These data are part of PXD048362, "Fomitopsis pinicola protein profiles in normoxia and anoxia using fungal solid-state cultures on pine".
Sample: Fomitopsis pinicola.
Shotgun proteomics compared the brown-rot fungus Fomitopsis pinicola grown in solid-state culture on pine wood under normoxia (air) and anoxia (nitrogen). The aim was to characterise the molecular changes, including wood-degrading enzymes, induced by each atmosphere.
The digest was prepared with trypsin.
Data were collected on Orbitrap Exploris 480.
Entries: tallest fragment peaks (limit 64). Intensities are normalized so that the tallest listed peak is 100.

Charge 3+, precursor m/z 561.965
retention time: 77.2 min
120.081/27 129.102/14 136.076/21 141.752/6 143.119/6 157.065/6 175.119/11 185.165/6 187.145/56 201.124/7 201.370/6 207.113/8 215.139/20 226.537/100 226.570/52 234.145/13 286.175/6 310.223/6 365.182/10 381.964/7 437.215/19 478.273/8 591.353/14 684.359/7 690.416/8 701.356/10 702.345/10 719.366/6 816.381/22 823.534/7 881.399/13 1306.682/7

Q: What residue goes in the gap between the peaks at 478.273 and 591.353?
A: Spacing 113.080 -> leucine or isoleucine (L/I), residue mass 113.084.

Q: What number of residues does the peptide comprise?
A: Peptide length = 15 residues.

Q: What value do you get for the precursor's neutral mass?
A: From (m/z − 1.00728) × 3 we get 1682.873 Da.

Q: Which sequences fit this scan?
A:
#1 AVHEPMTDLVILMSK - 99%

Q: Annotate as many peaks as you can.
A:
y2 +SK	234.145
y3 +M	365.182
y4 +L	478.273
y5 +I	591.353
y6 +V	690.416
b4	437.215
b8	881.399
y1-H2O	129.102
a2	143.119

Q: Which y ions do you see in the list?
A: y2, y3, y4, y5 and y6.